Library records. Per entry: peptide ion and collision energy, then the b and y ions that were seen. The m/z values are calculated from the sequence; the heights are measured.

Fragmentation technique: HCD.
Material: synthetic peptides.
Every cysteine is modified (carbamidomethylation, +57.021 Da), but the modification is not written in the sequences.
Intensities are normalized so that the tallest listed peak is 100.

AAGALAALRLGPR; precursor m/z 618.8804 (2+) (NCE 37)
<peaks>
(143.081 29) (b2)
(175.119 32) (y1)
(200.103 100) (b3)
(271.140 89) (b4)
(272.172 11) (y2)
(329.193 21) (y3)
(356.235 29) (y6++)
(384.224 32) (b5)
(391.753 7) (y7++)
(427.272 20) (y8++)
(442.277 32) (y4)
(455.261 16) (b6)
(483.814 13) (y9++)
(519.333 12) (y10++)
(526.298 7) (b7)
(547.843 35) (y11++)
(583.362 31) (y12++)
(598.378 8) (y5)
(639.382 2) (b8)
(711.462 6) (y6)
(782.500 13) (y7)
(795.484 16) (b9)
(853.537 25) (y8)
(908.568 5) (b10)
(965.589 12) (b11)
(966.621 14) (y9)
(1037.658 1) (y10)
(1062.642 8) (b12)
(1094.679 7) (y11)
</peaks>

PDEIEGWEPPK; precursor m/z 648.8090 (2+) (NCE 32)
<peaks>
(147.113 6) (y1)
(213.087 27) (b2)
(244.166 24) (y2)
(341.218 100) (y3)
(342.130 43) (b3)
(455.214 10) (b4)
(470.261 5) (y4)
(584.256 5) (b5)
(641.278 2) (b6)
(713.362 13) (y6)
(827.357 2) (b7)
(842.404 17) (y7)
(955.488 8) (y8)
(956.400 4) (b8)
(1053.452 3) (b9)
(1084.531 8) (y9)
(1199.558 12) (y10)
</peaks>

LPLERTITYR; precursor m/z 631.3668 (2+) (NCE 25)
<peaks>
(175.119 93) (y1)
(211.144 15) (b2)
(338.182 13) (y2)
(405.235 100) (y6++)
(439.230 9) (y3)
(453.271 11) (b4)
(526.298 7) (y8++)
(552.314 7) (y4)
(574.825 36) (y9++)
(653.362 30) (y5)
(809.463 17) (y6)
(924.551 15) (b8)
(1087.615 61) (b9)
</peaks>

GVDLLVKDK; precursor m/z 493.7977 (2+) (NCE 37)
<peaks>
(147.113 14) (y1)
(157.097 82) (b2)
(262.140 65) (y2)
(272.124 100) (b3)
(301.697 3) (y5++)
(358.239 4) (y6++)
(385.208 13) (b4)
(390.235 74) (y3)
(415.753 5) (y7++)
(465.287 1) (y8++)
(489.303 52) (y4)
(498.292 4) (b5)
(602.387 40) (y5)
(715.471 16) (y6)
(830.498 32) (y7)
</peaks>